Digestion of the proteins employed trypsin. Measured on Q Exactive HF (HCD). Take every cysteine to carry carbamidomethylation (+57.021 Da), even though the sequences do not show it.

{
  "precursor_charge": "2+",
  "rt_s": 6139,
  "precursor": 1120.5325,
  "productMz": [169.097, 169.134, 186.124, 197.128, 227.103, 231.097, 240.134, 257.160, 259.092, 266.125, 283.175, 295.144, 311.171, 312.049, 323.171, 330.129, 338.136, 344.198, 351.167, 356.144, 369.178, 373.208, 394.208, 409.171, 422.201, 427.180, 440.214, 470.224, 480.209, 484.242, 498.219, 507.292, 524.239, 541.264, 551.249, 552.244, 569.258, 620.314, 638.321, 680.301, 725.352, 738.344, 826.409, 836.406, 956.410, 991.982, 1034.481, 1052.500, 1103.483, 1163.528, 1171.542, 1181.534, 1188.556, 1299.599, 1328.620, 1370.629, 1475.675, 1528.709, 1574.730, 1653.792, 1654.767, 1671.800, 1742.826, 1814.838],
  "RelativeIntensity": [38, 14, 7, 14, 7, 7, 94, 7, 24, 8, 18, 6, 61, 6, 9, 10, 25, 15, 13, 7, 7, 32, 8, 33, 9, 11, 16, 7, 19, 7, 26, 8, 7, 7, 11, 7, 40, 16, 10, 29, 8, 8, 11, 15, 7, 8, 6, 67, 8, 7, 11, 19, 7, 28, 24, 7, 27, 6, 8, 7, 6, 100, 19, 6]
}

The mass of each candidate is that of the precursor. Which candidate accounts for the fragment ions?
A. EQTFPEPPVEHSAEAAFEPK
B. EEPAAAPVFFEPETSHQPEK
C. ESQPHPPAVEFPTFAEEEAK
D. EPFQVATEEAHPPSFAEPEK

B, sequence EEPAAAPVFFEPETSHQPEK. Matched b and y ions by option: 2 for A, 19 for B, 0 for C and 2 for D.

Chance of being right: 0.99
Annotation:
* 1671.800 = y14
* 240.134 = int(PAA)
* 1052.500 = y9
* 311.171 = int(PAAA)
* 569.258 = b6
* 169.097 = int(PA)
* 409.171 = b4-H2O
* 373.208 = y3
* 680.301 = int(PETSHQ)
* 1475.675 = y12
* 498.219 = b5
* 338.136 = b3-H2O
* 1328.620 = y11
* 259.092 = b2
* 1742.826 = y15
* 480.209 = b5-H2O
* 1181.534 = y10
* 620.314 = y5-H2O
* 344.198 = int(PVF)
* 836.406 = y14²⁺
* 169.134 = int(PV-CO)
* 197.128 = int(PV)
* 551.249 = b6-H2O
* 826.409 = y7
* 427.180 = b4
* 638.321 = y5
* 266.125 = int(HQ)
* 725.352 = y6
* 507.292 = int(PAAAPV)
* 1574.730 = y13
* 738.344 = y12²⁺
* 356.144 = b3
* 470.224 = a5
* 1653.792 = y14-H2O
* 1188.556 = b11
* 552.244 = int(PETSH)
* 541.264 = a6
* 484.242 = y4-NH3
* 1163.528 = y10-H2O
* 231.097 = a2
* 227.103 = int(EP)
* 369.178 = int(EPAA)
* 1034.481 = y9-H2O
* 1654.767 = y14-NH3
* 295.144 = int(FF)